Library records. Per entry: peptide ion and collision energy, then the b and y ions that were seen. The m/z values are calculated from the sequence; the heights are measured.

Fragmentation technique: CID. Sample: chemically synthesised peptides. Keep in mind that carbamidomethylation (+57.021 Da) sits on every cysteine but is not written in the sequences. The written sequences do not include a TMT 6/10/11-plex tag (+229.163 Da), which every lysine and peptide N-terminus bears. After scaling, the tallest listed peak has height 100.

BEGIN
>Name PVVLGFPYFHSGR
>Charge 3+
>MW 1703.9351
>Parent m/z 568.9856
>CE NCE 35
peak_mz=228.6193; i=2; label=y(4)(2+)
peak_mz=232.1404; i=1; label=y(2)
peak_mz=302.1535; i=3; label=y(5)(2+)
peak_mz=319.1725; i=10; label=y(3)
peak_mz=383.6852; i=3; label=y(6)(2+)
peak_mz=426.2914; i=3; label=b(2)
peak_mz=432.2116; i=100; label=y(7)(2+)
peak_mz=456.2314; i=18; label=y(4)
peak_mz=505.7458; i=5; label=y(8)(2+)
peak_mz=525.3598; i=18; label=b(3)
peak_mz=534.2565; i=4; label=y(9)(2+)
peak_mz=590.7985; i=2; label=y(10)(2+)
peak_mz=603.2997; i=27; label=y(5)
peak_mz=638.4438; i=9; label=b(4)
peak_mz=640.3328; i=1; label=y(11)(2+)
peak_mz=693.8922; i=3; label=b(10)(2+)
peak_mz=695.4653; i=56; label=b(5)
peak_mz=737.4082; i=2; label=b(11)(2+)
peak_mz=766.3631; i=15; label=y(6)
peak_mz=842.5338; i=52; label=b(6)
peak_mz=863.4158; i=45; label=y(7)
peak_mz=1067.5057; i=3; label=y(9)
peak_mz=1102.6498; i=3; label=b(8)
peak_mz=1249.7183; i=1; label=b(9)
END

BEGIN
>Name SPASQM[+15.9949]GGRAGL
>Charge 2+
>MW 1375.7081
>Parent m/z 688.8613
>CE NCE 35
peak_mz=317.2022; i=65; label=b(1)
peak_mz=485.2921; i=18; label=b(3)
peak_mz=530.7639; i=29; label=y(11)(2+)
peak_mz=559.2847; i=24; label=b(9)(2+)
peak_mz=572.3242; i=12; label=b(4)
peak_mz=594.8033; i=6; label=b(10)(2+)
peak_mz=623.3140; i=6; label=b(11)(2+)
peak_mz=700.3827; i=24; label=b(5)
peak_mz=847.4181; i=12; label=b(6)
peak_mz=892.4305; i=12; label=y(9)
peak_mz=1060.5204; i=100; label=y(11)
END

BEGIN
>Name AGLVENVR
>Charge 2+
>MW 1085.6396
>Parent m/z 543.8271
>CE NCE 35
peak_mz=175.1190; i=26; label=y(1)
peak_mz=274.1874; i=12; label=y(2)
peak_mz=301.2073; i=20; label=b(1)
peak_mz=358.2288; i=17; label=b(2)
peak_mz=388.2303; i=62; label=y(3)
peak_mz=471.3128; i=59; label=b(3)
peak_mz=517.2729; i=16; label=y(4)
peak_mz=570.3813; i=73; label=b(4)
peak_mz=616.3413; i=21; label=y(5)
peak_mz=699.4238; i=100; label=b(5)
peak_mz=729.4254; i=10; label=y(6)
peak_mz=786.4468; i=56; label=y(7)
peak_mz=813.4668; i=92; label=b(6)
peak_mz=912.5352; i=52; label=b(7)
END